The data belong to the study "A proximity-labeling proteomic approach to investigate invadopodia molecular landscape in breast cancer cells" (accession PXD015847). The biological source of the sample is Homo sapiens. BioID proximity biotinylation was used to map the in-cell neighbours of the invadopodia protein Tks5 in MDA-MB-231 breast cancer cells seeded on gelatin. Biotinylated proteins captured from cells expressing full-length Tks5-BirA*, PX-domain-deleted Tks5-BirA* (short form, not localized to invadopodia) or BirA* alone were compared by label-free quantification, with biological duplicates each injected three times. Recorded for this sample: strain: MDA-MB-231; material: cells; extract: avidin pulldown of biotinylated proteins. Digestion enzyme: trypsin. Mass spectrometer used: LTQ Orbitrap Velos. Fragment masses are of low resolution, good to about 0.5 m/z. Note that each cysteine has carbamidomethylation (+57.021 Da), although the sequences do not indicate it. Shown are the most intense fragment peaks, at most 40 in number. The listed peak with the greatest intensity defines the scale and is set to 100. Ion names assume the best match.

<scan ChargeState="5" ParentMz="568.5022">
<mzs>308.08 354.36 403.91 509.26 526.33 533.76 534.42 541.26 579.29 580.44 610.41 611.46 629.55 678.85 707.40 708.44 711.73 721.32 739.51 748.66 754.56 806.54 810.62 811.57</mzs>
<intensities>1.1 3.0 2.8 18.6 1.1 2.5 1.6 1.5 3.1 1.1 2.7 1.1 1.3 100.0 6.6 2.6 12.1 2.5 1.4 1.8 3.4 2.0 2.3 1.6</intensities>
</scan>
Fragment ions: {"y12(2+)": 754.56, "y17(3+)": 678.85, "y18(3+)": 711.73, "b5": 579.29, "b6": 707.40, "b6(2+)": 354.36, "b7(2+)": 403.91, "b5 iso1": 580.44, "b6 iso1": 708.44}
Proposed peptide: KSYSLQVPSDILHLPVELHDFSWK (good, 90%)
Modifications: none
Error: -0.2 ppm
Intensity explained: 76%
Bond coverage: 4 of 23
Organism: Homo sapiens
Neutral mass: 2837.475 Da
Residues whose order the peaks leave open: K1-L5, P8-L12, H13-K24